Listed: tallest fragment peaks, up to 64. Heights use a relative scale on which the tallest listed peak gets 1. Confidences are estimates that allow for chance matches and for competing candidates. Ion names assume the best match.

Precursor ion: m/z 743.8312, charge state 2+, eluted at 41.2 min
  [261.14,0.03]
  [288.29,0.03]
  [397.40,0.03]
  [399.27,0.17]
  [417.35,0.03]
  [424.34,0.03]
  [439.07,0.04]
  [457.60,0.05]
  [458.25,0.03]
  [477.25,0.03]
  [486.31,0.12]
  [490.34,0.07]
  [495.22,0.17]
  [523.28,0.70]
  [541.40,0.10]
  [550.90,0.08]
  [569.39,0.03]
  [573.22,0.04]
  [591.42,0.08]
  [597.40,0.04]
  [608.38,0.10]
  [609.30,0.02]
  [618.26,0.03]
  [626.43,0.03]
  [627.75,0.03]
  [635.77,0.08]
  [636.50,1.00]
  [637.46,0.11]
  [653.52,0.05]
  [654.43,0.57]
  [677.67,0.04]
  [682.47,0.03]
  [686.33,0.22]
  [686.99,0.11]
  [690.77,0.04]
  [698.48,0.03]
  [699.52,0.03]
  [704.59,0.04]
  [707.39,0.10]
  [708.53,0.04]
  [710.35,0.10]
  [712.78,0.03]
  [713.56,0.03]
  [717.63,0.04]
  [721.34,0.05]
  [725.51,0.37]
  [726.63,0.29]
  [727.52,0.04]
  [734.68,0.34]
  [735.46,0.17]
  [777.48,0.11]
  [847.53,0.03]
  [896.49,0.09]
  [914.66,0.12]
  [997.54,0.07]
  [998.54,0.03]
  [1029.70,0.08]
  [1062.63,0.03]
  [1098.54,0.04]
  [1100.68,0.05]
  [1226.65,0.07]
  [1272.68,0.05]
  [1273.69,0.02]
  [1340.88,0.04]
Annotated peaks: 261.14 y2 | 458.25 b5 | 490.34 y4 | 550.90 y9^2 | 591.42 y5 | 608.38 y10^2 | 682.47 a7 | 686.33 y12^2 | 710.35 b7 | 734.68 parent-H2O^2 | 777.48 y6 | 896.49 b8 | 914.66 y7 | 997.54 b9 | 998.54 b9 M+1 | 1029.70 y8 | 1098.54 b10 | 1100.68 y9 | 1226.65 b11 | 1272.68 y11 | 1273.69 y11 M+1
Best candidate: DVGDADHWTTQNK
Reliability: 0.99
Other contenders: nothing close
Mods: none
Molecular formula: C62H91N19O24
Calculated monoisotopic mass: 1485.6484 Da
Explained intensity: 26%
Bond coverage: 11 of 12
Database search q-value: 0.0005
Protein match: tRNA nuclease WapA (wapA, Q07833)
Residues: 799-811
Termini: one end was not made by the enzyme
Residues whose order the peaks leave open: N12-K13

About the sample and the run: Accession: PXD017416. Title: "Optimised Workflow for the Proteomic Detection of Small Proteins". Organism(s): Bacillus subtilis subsp. subtilis str. 168. The sample: strain: 168 trp+; material: cells; extract: trypsin digest; method: LTQ Orbitrap Elite, CID. Protein cleavage by trypsin. Peptides were fragmented with CID. The fragment scans are low resolution (about ±0.5 m/z).